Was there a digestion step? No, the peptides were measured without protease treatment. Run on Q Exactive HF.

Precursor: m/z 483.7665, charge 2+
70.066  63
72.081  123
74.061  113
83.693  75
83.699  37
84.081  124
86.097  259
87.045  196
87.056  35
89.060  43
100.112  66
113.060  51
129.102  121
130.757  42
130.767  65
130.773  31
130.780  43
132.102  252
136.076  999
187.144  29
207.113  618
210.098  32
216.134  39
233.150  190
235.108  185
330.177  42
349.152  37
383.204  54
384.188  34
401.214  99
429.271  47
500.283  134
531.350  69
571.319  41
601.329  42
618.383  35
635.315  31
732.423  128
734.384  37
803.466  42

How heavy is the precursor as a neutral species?
Computed: 965.518 Da. Method: (m/z − 1.00728) × 2.

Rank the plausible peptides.
YANSKAVTL, 99%

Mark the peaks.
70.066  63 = none
72.081  123 = V immonium
74.061  113 = T immonium
83.693  75 = none
83.699  37 = none
84.081  124 = K-NH3 immonium
86.097  259 = L/I immonium
87.045  196 = none
87.056  35 = N immonium
89.060  43 = none
100.112  66 = none
113.060  51 = none
129.102  121 = none
130.757  42 = none
130.767  65 = none
130.773  31 = none
130.780  43 = none
132.102  252 = y1
136.076  999 = Y immonium
187.144  29 = none
207.113  618 = a2
210.098  32 = none
216.134  39 = internal SK
233.150  190 = y2
235.108  185 = b2
330.177  42 = internal NSK
349.152  37 = b3
383.204  54 = none
384.188  34 = none
401.214  99 = internal ANSK
429.271  47 = none
500.283  134 = none
531.350  69 = y5
571.319  41 = none
601.329  42 = none
618.383  35 = y6
635.315  31 = b6
732.423  128 = y7
734.384  37 = b7
803.466  42 = y8

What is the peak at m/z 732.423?
The peak at m/z 732.423 is the ion y7, which here means the last 7 residues (NSKAVTL), charge 1+.

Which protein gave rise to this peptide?
WD repeat-containing protein 82 (WDR82, Q6UXN9), residues 235 to 243.